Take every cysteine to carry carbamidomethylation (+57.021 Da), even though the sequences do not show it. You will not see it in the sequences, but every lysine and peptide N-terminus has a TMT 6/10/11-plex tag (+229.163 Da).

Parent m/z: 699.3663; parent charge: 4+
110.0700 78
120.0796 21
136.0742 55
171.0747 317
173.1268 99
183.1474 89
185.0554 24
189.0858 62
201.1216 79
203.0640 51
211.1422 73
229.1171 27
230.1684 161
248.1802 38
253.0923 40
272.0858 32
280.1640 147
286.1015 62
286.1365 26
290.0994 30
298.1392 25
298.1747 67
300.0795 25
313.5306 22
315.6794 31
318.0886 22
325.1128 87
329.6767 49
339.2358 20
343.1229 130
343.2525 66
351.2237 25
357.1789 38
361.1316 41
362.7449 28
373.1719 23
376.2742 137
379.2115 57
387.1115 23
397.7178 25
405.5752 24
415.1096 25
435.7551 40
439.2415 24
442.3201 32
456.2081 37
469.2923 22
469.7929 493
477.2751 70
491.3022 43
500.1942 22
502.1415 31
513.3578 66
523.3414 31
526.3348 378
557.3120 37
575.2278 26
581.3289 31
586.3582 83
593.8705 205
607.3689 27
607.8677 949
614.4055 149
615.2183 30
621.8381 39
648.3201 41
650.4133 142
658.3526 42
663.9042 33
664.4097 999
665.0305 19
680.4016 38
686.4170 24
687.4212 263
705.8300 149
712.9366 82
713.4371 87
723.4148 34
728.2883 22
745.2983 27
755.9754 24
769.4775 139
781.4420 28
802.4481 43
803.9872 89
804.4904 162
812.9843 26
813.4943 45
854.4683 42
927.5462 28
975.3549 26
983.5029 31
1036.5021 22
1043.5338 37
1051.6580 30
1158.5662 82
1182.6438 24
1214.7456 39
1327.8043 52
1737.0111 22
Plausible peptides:
  HKVDLYLPLSLDDSDSLGDSM[Oxidation] 0.65
Peaks accounted for: immonium H 110.0700, immonium Y 136.0742, internal LS-CO 173.1268, internal LP-CO 183.1474, internal DS-H2O 185.0554, y(2)-CH4SO 189.0858, internal LS 201.1216, internal DS 203.0640, internal LP 211.1422, internal DL 229.1171, intact tag 230.1684, internal SDS-H2O 272.0858, internal PLS-H2O 280.1640, internal LGD 286.1365, internal SDS 290.0994, internal PLS 298.1747, b(4)(3+) 313.5306, a(1) 339.2358, b(5)(3+) 351.2237, y(4)-CH4SO 361.1316, b(2)(2+) 362.7449, internal DSLG 373.1719, b(6)(3+) 405.5752, b(4)(2+) 469.7929, b(5)(2+) 526.3348, b(6)(2+) 607.8677, b(7)(2+) 664.4097, b(8)(2+) 712.9366, b(8)(2+)+i 713.4371, b(9)(2+) 769.4775, b(10)-H2O(2+) 803.9872, b(10)-NH3(2+) 804.4904, b(10)(2+) 812.9843, b(5) 1051.6580, b(6) 1214.7456, b(7) 1327.8043

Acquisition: Species listed for the study: Homo sapiens and Mus musculus. Protein cleavage by trypsin. MS/MS fragmentation: HCD.